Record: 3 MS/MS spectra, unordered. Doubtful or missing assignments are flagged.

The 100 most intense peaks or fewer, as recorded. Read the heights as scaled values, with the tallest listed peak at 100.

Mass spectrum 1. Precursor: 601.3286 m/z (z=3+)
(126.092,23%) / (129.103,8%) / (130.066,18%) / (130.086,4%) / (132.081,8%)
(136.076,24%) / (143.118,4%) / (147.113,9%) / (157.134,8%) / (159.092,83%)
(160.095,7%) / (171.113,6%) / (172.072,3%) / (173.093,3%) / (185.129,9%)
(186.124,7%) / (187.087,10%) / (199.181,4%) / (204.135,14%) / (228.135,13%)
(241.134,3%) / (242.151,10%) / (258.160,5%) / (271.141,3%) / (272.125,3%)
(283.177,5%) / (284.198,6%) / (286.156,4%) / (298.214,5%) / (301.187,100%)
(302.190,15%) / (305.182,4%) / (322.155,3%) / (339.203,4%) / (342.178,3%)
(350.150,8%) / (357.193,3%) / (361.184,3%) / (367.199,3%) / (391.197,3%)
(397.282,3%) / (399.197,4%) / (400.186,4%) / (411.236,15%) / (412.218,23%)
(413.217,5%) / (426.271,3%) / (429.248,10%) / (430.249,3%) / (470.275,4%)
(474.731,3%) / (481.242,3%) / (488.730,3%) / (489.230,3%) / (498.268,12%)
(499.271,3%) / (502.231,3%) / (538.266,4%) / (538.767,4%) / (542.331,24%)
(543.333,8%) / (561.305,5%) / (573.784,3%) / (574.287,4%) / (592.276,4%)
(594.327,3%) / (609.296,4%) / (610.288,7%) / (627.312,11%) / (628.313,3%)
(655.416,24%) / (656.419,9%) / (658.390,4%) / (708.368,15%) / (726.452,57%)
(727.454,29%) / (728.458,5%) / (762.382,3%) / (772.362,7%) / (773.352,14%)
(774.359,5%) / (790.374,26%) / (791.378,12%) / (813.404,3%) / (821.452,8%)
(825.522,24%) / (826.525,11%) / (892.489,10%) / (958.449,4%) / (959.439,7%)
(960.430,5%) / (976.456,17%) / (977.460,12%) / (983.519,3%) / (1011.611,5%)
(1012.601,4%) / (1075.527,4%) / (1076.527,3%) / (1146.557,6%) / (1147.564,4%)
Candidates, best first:
1. (ac)-GKGNVEYWVALIQPGK at M+1: 80%
2. GK(ac)GNVEYWVALIQPGK at M+1: 20%
Peak labels for the first candidate:
  147.11 y1
  204.14 y2
  301.19 y3
  429.25 y4
  542.33 y5
  655.42 y6
  726.45 y7
  825.52 y8
  228.14 b2
  399.20 b4
  498.27 b5
  627.31 b6
  790.37 b7
  976.46 b8
  488.73 b8(2+)
  1075.53 b9
  538.27 b9(2+)
  1146.56 b10
  573.78 b10(2+)
  129.10 y1-H2O
  130.09 y1-NH3
  186.12 y2-H2O
  283.18 y3-H2O
  411.24 y4-H2O
  412.22 y4-NH3
  481.24 b5-NH3
  609.30 b6-H2O
  610.29 b6-NH3
  772.36 b7-H2O
  773.35 b7-NH3
  958.45 b8-H2O
  470.28 a5
  762.38 a7
  143.12 int. VA-CO
  157.13 int. AL-CO
  171.11 int. VA
  172.07 int. GN
  185.13 int. AL
  242.15 int. IQ
  258.16 int. WV-CO
  271.14 int. GNV
  284.20 int. VAL
  286.16 int. WV
  298.21 int. ALI
  322.16 int. YW-CO
  339.20 int. IQP
  350.15 int. YW
  357.19 int. WVA
  397.28 int. VALI
  400.19 int. GNVE
  426.27 int. ALIQ
  136.08 imm Y
  159.09 imm W
  160.10 imm W 13C
  302.19 y3 13C
  430.25 y4 13C
  489.23 b8(2+) 13C
  499.27 b5 13C
  538.77 b9(2+) 13C
  543.33 y5 13C
  574.29 b10(2+) 13C
  628.31 b6 13C
  656.42 y6 13C
  727.45 y7 13C
  728.46 y7 13C2
  774.36 b7-NH3 13C
  791.38 b7 13C
  826.53 y8 13C
  977.46 b8 13C
  1076.53 b9 13C
  1147.56 b10 13C

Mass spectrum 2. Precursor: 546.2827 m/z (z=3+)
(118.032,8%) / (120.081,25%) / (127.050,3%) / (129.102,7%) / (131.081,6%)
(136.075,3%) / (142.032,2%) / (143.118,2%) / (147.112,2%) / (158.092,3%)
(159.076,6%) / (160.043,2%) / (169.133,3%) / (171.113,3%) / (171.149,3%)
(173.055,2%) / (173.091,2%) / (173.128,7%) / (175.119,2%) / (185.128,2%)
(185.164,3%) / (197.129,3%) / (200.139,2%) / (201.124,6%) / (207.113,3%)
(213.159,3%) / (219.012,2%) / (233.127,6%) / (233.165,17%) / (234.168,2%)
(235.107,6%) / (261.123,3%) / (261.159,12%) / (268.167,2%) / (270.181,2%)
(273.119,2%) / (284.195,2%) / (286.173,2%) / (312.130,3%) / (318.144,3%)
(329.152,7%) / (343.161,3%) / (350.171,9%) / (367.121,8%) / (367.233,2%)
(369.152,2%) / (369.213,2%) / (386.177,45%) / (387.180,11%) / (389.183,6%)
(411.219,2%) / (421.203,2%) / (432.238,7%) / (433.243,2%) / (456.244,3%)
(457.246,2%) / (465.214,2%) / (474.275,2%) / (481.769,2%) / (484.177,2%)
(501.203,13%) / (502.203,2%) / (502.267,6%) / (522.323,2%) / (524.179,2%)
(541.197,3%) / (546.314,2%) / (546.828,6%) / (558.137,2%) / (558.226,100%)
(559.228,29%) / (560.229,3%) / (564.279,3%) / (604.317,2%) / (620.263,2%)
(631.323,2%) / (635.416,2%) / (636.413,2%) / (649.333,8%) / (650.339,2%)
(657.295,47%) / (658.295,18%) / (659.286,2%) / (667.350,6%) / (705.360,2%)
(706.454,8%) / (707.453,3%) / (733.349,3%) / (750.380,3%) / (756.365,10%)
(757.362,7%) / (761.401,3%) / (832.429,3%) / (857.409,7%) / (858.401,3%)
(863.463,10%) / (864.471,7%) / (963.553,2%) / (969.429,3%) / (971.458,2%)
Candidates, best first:
1. IFSFTALTVVGDGN(-nh3)GR: 70%
Peak labels:
  175.12 y1
  329.15 y3
  386.18 y4
  501.20 y5
  558.23 y6
  657.30 y7
  756.37 y8
  857.41 y9
  261.16 b2
  667.35 b6
  158.09 y1-NH3
  312.13 y3-NH3
  369.15 y4-NH3
  484.18 y5-NH3
  541.20 y6-NH3
  649.33 b6-H2O
  863.46 b8-H2O
  233.17 a2
  173.06 int. GD
  173.09 int. TA
  173.13 int. TV-CO
  185.13 int. AL
  201.12 int. TV
  207.11 int. FS-CO
  235.11 int. FS
  268.17 int. TAL-H2O
  286.17 int. TAL
  433.24 int. FTAL
  120.08 imm F
  234.17 a2 13C
  387.18 y4 13C
  502.20 y5 13C
  559.23 y6 13C
  560.23 y6 13C2
  650.34 b6-H2O 13C
  658.30 y7 13C
  757.36 y8 13C
  864.47 b8-H2O 13C

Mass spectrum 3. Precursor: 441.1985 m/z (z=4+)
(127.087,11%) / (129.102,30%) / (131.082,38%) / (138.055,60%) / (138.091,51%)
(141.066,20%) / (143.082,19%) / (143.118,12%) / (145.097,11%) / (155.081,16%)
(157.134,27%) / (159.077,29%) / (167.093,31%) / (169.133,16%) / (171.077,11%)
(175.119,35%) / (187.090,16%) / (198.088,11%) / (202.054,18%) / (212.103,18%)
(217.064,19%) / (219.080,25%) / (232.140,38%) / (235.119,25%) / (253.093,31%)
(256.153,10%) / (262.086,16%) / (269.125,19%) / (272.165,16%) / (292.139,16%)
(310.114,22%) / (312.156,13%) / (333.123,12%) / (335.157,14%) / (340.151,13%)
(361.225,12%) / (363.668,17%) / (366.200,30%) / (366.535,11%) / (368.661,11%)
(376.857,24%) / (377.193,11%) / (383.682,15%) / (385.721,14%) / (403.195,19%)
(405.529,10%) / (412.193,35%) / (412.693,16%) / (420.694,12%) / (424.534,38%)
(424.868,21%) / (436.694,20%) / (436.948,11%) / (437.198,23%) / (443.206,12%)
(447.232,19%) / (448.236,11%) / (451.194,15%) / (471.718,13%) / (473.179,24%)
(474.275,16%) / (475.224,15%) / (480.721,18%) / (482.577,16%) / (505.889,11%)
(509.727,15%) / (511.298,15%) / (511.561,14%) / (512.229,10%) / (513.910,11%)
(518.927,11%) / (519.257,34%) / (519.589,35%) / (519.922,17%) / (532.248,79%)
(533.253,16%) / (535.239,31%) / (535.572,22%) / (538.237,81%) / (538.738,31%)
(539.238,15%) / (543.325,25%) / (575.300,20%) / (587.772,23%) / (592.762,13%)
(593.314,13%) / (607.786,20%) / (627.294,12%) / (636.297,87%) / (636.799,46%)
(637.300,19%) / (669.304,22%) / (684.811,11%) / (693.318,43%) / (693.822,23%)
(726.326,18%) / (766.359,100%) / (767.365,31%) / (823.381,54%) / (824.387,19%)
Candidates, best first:
1. GTAM(ox)NPVDHPH(cam)GGGEGR: 45%
2. GTAM(ox)NPVDH(cam)PHGGGEGR: 25%
Peak labels for the first candidate:
  175.12 y1
  232.14 y2
  475.22 y5
  532.25 y6
  726.33 y7
  363.67 y7(2+)
  823.38 y8
  412.19 y8(2+)
  480.72 y9(2+)
  538.24 y10(2+)
  587.77 y11(2+)
  636.30 y12(2+)
  424.53 y12(3+)
  693.32 y13(2+)
  511.56 y14(3+)
  535.24 y15(3+)
  159.08 b2
  471.72 y9-H2O(2+)
  627.29 y12-H2O(2+)
  684.81 y13-NH3(2+)
  141.07 b2-H2O
  212.10 b3-H2O
  473.18 b5-H2O
  669.30 b7-H2O
  509.73 b10-H2O(2+)
  131.08 a2
  436.69 prec-H2O(4+)
  219.08 int. AM(ox)
  235.12 int. HP
  253.09 int. DH
  262.09 int. M(ox)N
  292.14 int. PH(cam)
  312.16 int. PVD
  333.12 int. AM(ox)N
  412.69 y8(2+) 13C
  424.87 y12(3+) 13C
  436.95 prec-H2O(4+) 13C
  437.20 prec-H2O(4+) 13C2
  533.25 y6 13C
  535.57 y15(3+) 13C
  538.74 y10(2+) 13C
  539.24 y10(2+) 13C2
  636.80 y12(2+) 13C
  637.30 y12(2+) 13C2
  693.82 y13(2+) 13C
  824.39 y8 13C

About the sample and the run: The sample: method: data-dependent acquisition. The peptides result from digestion with trypsin. Fragmentation was carried out by HCD.